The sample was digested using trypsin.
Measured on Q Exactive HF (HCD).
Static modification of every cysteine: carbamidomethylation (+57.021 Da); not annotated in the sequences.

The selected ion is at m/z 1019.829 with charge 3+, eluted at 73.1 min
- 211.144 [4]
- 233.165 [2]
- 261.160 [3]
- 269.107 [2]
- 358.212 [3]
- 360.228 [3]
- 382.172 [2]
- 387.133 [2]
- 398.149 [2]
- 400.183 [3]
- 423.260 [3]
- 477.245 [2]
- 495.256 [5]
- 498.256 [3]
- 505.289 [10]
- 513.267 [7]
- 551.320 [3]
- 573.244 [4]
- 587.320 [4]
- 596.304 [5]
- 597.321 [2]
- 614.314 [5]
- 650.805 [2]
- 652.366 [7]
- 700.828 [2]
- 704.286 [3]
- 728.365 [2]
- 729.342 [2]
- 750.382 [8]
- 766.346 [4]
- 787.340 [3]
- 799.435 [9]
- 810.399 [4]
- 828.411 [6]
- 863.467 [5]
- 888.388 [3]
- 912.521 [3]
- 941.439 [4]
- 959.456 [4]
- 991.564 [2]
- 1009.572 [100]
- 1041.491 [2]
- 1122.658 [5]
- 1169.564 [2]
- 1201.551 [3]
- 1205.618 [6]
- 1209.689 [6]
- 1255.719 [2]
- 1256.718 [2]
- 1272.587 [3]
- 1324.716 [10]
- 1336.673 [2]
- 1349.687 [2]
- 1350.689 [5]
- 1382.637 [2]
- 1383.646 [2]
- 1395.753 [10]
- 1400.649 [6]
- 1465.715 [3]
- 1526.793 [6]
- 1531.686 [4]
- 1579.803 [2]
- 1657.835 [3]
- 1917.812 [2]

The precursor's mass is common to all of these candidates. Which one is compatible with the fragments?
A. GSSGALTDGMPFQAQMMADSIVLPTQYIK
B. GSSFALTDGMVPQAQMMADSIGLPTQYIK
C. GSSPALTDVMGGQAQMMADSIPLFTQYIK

C, namely GSSPALTDVMGGQAQMMADSIPLFTQYIK.

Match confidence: near certain
Identified fragments:
211.144 → internal-IP
233.165 → internal-LF-CO
261.160 → internal-LF
358.212 → internal-PLF
382.172 → b5-H2O+
400.183 → b5+
423.260 → y3+
495.256 → b6-H2O+
498.256 → internal-PALTD
505.289 → y8++
513.267 → b6+
551.320 → y4+
587.320 → internal-PLFTQ
596.304 → b7-H2O+
597.321 → internal-PALTDV
614.314 → b7+
652.366 → y5+
729.342 → b8+
750.382 → internal-PLFTQY
799.435 → y6+
810.399 → b9-H2O+
828.411 → b9+
912.521 → y7+
941.439 → b10-H2O+
959.456 → b10+
991.564 → y8-H2O+
1009.572 → y8+
1122.658 → y9+
1201.551 → b13+
1209.689 → y10+
1272.587 → b14+
1324.716 → y11+
1382.637 → b15-H2O+
1383.646 → b15-H2O+ iso1
1395.753 → y12+
1400.649 → b15+
1526.793 → y13+
1531.686 → b16+
1657.835 → y14+
1917.812 → b20-H2O+